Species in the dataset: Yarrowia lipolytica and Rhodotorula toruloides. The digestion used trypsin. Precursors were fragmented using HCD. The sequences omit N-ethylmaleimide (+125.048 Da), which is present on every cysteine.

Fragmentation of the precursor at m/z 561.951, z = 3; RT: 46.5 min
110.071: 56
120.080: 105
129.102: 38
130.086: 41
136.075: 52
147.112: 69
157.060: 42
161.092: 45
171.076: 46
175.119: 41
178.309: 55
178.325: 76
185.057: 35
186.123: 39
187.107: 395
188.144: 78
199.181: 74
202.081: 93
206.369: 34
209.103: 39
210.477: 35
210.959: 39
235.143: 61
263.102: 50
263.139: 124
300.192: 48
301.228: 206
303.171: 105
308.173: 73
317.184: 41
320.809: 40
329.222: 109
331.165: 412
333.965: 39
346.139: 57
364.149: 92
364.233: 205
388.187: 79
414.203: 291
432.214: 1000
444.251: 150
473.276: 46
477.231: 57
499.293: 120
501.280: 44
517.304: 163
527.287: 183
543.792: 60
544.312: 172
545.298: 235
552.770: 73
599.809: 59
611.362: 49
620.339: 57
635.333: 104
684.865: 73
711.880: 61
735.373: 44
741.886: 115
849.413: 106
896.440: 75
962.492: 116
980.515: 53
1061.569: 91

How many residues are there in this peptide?
It contains 15 residues.

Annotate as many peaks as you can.
y1 +K (147.112), y5 (620.339), y6 +D (735.373), y7 +N (849.413), y8 +L (962.492), y9 +V (1061.569), y10²⁺ +H (599.809), y11²⁺ +A (635.333), y12²⁺ +V (684.865), y13²⁺ +N (741.886), b2 +SN (202.081), y1-H2O (129.102), y1-NH3 (130.086), y4-H2O (473.276), b2-NH3 (185.057), imm(H) (110.071)

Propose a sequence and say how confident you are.
SNNVAHVLNDETSRK - very high

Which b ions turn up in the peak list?
b2.

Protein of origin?
Pre-mRNA-splicing factor 18 (AAT19DRAFT_11316, A0A2S9ZXU8, Rhodotorula toruloides), residues 366 to 380; the same sequence is also encoded elsewhere (other genes: 3).

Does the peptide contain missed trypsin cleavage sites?
Number missed: 1, directly after R14.